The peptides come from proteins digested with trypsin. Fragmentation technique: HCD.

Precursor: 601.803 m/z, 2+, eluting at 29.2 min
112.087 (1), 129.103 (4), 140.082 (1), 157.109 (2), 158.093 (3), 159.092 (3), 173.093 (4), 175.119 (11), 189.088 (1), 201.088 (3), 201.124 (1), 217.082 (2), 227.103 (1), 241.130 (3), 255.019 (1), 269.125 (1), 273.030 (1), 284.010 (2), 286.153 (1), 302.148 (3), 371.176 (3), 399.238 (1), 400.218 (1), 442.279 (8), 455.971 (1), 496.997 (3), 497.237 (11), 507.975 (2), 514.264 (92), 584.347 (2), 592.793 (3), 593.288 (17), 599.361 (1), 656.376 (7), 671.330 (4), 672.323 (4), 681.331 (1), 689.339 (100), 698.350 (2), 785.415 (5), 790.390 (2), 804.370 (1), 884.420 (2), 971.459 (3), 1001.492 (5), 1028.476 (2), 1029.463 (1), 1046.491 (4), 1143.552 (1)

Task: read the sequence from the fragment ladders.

In neutral form, the 2+ precursor at m/z 601.803 has a mass of 1201.591 Da.

y ions: C-terminus first, starting mass water plus a proton (19.018):
y1 175.119: +156.101 = R
y ion 689.339: +514.220 = a gap, not read here
y ion 804.370: +115.031 = D
y ion 1046.491: +242.121 = a gap that fits E + L/I, or K + N, or N + Q (order open)
From the last y ion up to MH+: 156.11 = R

Here is the b series, read from the N-terminus and starting from a proton (1.007):
b2 286.153: +285.146 = a gap that fits E + R, or V + W (order open)
b3 399.238: +113.085 = L/I
b4 514.264: +115.026 = D
b6 698.350: +184.086 = a gap that fits P + S (order open)
b7 884.420: +186.070 = W
b8 971.459: +87.039 = S
b9 1028.476: +57.017 = G
Last b ion to whole peptide (MH+, less water): 156.11 = R

Between the cleavages of b 286.153 and y 1046.491, by the precursor mass: 129.04 = E

Putting the steps together: RELD[184.086]WSGR. This is not a full sequence. L stands for leucine or isoleucine, which have the same mass.

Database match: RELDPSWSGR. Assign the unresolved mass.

Gap 184.086 -> PS (184.085)
Total: 1201.584 Da calculated, 1201.591 Da from the precursor.

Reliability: 99%
Fragment ions:
112.09: immonium R-NH3
157.11: y1-H2O
158.09: y1-NH3
159.09: immonium W
175.12: y1
269.13: b2-NH3
286.15: b2
302.15: y3-NH3
371.18: PSW internal
399.24: b3
497.24: b4-NH3
514.26: b4
592.79: p-H2O++
593.29: p-NH3++
671.33: y6-H2O
672.32: y6-NH3
681.33: b6-NH3
689.34: y6
698.35: b6
804.37: y7
884.42: b7
971.46: b8
1028.48: b9
1029.46: y9-NH3
1046.49: y9